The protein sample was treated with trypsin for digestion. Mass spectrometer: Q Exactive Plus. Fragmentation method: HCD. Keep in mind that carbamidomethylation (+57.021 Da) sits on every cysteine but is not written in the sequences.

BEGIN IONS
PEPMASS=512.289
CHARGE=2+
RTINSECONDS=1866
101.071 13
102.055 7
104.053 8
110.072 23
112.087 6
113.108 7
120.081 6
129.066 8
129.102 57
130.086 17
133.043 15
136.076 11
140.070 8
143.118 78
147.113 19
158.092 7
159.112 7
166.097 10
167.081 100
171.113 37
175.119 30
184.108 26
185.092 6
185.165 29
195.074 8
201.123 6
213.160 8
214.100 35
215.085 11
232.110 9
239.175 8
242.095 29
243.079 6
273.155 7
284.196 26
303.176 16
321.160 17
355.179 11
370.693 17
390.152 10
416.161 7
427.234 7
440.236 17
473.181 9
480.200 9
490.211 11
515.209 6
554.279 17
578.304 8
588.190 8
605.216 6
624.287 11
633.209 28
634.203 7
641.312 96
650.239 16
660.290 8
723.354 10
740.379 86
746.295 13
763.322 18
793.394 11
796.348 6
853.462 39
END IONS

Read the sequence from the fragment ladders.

The 2+ precursor ion, m/z 512.289, has neutral mass 1022.563 Da.

y series (read from the C-terminus; start 19.018, water plus a proton):
y1 175.119: +156.101 = R
y 303.176: +128.057 = a gap that fits Q, or A + G (order open)
y 440.236: +137.060 = H
y 554.279: +114.043 = N
y 641.312: +87.033 = S
y 740.379: +99.067 = V
y 853.462: +113.083 = L/I
The gap from the last y ion to the whole peptide (MH+) is 170.11, which corresponds to a gap that fits A + V, or G + L/I (order open)

b ladder, read from the N-terminal end, beginning with a proton (1.007):
b2 171.113: +170.106 = a gap that fits A + V, or G + L/I (order open)
b3 284.196: +113.083 = L/I

So far the sequence reads [170.106 Da]LVSNH[128.057 Da]R, with masses in place of the unread parts. L = Leu or Ile.

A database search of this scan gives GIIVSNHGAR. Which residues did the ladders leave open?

170.106: GI, 170.106 by calculation
128.057: GA, 128.059 by calculation
Its calculated mass is 1022.562 Da, and the precursor gives 1022.563.

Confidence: 99%
Interpreted peaks: 175.12 y(1)+ | 303.18 y(3)+ | 440.24 y(4)+ | 554.28 y(5)+ | 641.31 y(6)+ | 321.16 y(6)++ | 740.38 y(7)+ | 370.69 y(7)++ | 853.46 y(8)+ | 427.23 y(8)++ | 171.11 b(2)+ | 284.20 b(3)+ | 158.09 y(1)-NH3+ | 624.29 y(6)-NH3+ | 723.35 y(7)-NH3+ | 143.12 a(2)+ | 101.07 GA-CO internal | 129.07 GA internal | 185.17 IV-CO internal | 213.16 IV internal | 110.07 imm H | 112.09 imm R-NH3